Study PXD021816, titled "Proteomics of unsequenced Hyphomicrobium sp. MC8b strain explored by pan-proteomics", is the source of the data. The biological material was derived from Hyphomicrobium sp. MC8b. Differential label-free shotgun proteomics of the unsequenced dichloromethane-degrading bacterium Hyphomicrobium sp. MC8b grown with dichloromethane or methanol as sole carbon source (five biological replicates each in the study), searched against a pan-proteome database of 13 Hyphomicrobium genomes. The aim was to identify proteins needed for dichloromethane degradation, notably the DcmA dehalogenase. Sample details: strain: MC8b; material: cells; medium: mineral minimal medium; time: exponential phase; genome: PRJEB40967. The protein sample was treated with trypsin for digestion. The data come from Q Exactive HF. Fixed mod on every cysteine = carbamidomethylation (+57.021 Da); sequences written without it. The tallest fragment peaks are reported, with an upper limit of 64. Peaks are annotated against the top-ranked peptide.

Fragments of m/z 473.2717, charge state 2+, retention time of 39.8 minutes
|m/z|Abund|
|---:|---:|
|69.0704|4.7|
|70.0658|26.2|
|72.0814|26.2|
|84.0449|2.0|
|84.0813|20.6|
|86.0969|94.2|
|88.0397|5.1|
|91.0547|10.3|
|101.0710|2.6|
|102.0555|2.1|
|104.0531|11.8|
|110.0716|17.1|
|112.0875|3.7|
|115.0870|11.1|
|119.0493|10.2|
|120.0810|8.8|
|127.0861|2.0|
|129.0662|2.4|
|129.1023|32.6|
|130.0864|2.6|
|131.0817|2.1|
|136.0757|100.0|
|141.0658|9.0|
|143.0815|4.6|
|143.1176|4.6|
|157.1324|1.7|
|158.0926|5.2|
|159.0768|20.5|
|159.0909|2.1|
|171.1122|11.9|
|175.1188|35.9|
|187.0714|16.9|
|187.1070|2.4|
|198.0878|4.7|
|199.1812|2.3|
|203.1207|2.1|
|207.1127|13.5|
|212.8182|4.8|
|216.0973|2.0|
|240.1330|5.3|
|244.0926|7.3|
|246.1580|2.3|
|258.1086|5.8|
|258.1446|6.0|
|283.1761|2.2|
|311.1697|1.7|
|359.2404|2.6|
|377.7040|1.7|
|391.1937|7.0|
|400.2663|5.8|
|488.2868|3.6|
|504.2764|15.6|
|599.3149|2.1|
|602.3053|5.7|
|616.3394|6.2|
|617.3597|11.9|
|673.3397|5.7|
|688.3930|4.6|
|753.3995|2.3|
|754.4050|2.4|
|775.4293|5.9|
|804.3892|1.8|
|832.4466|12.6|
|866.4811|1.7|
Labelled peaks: [(175.1188, "y1 +R"), (391.1937, "y3 +TD"), (504.2764, "y4 +L"), (617.3597, "y5 +L"), (688.3930, "y6 +A"), (775.4293, "y7 +S"), (832.4466, "y8 +G"), (171.1122, "b2 +IG"), (258.1446, "b3 +S"), (158.0926, "y1-NH3"), (240.1330, "b3-H2O"), (311.1697, "b4-H2O"), (143.1176, "a2"), (198.0878, "internal-GSA-H2O"), (216.0973, "internal-GSA"), (86.0969, "immonium L/I"), (88.0397, "immonium D"), (112.0875, "immonium R-NH3")]
Putative IDs:
#1 IGSALLTDR, 99%
Modified residues: none | Mass error: -0.3 ppm | Bond coverage: 7 of 8 | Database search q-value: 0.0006 | Protein match: Glutamate 5-kinase (proB, A0A1I7MTP0) | Residues: 28-36 | Observed mass: 944.529 Da